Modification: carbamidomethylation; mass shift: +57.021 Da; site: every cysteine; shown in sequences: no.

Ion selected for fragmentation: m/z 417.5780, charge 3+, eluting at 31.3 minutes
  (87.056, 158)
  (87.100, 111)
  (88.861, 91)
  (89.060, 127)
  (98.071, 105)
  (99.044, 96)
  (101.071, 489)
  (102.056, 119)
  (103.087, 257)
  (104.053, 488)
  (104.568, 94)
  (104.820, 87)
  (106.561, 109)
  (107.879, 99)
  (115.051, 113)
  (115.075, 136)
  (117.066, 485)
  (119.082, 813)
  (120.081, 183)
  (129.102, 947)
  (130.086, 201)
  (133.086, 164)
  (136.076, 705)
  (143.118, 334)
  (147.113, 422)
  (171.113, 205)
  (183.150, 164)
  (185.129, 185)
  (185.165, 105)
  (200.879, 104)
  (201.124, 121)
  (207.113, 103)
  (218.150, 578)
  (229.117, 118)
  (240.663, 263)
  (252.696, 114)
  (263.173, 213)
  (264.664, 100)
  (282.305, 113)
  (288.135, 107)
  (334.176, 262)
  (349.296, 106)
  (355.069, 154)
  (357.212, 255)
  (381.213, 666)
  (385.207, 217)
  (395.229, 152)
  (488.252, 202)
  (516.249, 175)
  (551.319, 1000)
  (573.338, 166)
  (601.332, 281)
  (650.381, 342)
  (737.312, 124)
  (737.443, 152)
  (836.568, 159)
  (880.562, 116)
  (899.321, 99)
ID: LKDIMVGIYAK [near certain, 98%]
Formula: C58H99N13O15S
Theoretical neutral mass: 1249.7104 Da
Cleavages seen: 6 of 10
Protein's organism: Pseudoramibacter alactolyticus
Order taken from the database: L1-D3, I4-M5, G7-I8
Peak assignments: 551.319 = y5 | 129.102 = y1-H2O | 136.076 = Imm-Y | 381.213 = y3 | 218.150 = y2 | 104.053 = Imm-M | 147.113 = y1 | 650.381 = y6 | 334.176 = internal-GIY | 357.212 = b3 | 488.252 = internal-KDIM | 130.086 = y1-NH3 | 201.124 = y2-NH3 | 288.135 = internal-MVG

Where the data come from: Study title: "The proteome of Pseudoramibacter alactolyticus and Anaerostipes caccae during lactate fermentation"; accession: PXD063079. Species in the dataset: Anaerostipes caccae and Pseudoramibacter alactolyticus. Recorded for this sample: material: cells; time: mid-exponential phase. Protease for the digest: trypsin. Setup: Q Exactive, HCD.